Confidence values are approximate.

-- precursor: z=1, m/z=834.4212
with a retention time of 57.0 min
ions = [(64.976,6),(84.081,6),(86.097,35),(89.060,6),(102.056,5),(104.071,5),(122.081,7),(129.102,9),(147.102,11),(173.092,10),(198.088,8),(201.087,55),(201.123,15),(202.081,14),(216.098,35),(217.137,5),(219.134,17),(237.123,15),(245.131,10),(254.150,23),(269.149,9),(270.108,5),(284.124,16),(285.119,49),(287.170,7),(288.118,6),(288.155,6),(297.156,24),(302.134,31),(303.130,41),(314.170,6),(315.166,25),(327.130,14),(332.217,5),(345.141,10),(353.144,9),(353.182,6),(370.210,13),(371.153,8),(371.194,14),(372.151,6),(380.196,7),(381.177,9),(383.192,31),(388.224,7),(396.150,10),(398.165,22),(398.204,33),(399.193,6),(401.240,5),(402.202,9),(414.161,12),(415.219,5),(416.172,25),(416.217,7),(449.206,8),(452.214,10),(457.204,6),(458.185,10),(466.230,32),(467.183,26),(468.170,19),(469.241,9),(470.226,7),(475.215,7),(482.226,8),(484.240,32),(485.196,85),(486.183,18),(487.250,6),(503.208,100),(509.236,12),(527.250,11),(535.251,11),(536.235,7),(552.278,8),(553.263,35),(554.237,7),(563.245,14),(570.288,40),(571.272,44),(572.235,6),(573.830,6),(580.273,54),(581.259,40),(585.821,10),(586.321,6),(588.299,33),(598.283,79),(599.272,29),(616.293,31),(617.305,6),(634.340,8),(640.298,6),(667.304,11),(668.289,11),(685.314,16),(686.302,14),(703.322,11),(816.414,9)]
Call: AETNSISL
Estimated confidence: high, 99%
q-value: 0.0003
Source protein: Sperm-associated antigen 5 (SPAG5, Q96R06)
Protein's organism: Homo sapiens
Precursor neutral mass: 833.414 Da
Order not shown by the fragments: A1-E2, N4-S5
Assignments:
mz,ion
86.10,L/I immonium
102.06,E immonium
173.09,a2
201.09,b2
201.12,y2-H2O
219.13,y2
285.12,internal TNS-H2O
288.16,internal SIS
297.16,internal NSI-H2O
302.13,b3
303.13,internal TNS
315.17,internal NSI
327.13,internal ETN-H2O
332.22,y3
345.14,internal ETN
398.17,b4-H2O
401.24,y4-H2O
475.22,a5
485.20,b5-H2O
486.18,b5-NH3
503.21,b5
588.30,a6
598.28,b6-H2O
599.27,b6-NH3
616.29,b6
634.34,y6
685.31,b7-H2O
686.30,b7-NH3
703.32,b7
816.41,p-H2O

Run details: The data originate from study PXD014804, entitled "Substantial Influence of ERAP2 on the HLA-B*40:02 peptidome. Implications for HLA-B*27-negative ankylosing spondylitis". Sample source (organism): Homo sapiens. Sample details: strain: HMy2.C1R transfected with HLA-B*40:02; material: B lymphoblastoid cells; extract: HLA class I-bound peptides (W6/32 immunoaffinity, acid elution). No enzymatic digestion preceded the measurement of these peptides. Acquisition: HCD on Q Exactive.